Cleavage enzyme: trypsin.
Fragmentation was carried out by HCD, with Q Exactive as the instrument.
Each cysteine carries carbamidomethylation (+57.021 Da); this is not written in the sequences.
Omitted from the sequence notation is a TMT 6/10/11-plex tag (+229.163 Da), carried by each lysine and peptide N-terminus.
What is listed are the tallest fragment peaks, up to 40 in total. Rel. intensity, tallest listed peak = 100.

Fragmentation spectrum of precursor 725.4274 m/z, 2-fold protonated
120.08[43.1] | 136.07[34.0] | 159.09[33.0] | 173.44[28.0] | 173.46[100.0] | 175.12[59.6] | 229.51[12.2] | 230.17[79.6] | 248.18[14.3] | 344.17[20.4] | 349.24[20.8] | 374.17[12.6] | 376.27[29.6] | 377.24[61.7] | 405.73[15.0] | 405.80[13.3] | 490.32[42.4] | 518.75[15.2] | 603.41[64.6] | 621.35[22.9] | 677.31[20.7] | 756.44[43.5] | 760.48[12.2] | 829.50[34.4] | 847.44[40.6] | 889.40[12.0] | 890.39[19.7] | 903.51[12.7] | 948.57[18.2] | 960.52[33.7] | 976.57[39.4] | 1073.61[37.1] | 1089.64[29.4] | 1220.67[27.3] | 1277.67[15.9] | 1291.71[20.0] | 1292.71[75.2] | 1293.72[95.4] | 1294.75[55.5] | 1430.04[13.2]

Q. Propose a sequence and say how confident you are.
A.
* FILPEFLWR - 99%

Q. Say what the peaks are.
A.
y1+ 175.12
y4+ 621.35
y6+ 847.44
y7+ 960.52
y8+ 1073.61
b1+ 377.24
b2+ 490.32
b3+ 603.41
b5+ 829.50
b6+ 976.57
b7+ 1089.64
y2-NH3+ 344.17
a1+ 349.24
a6+ 948.57
int PEF 374.17
imm(F) 120.08
imm(W) 159.09
tag ion 230.17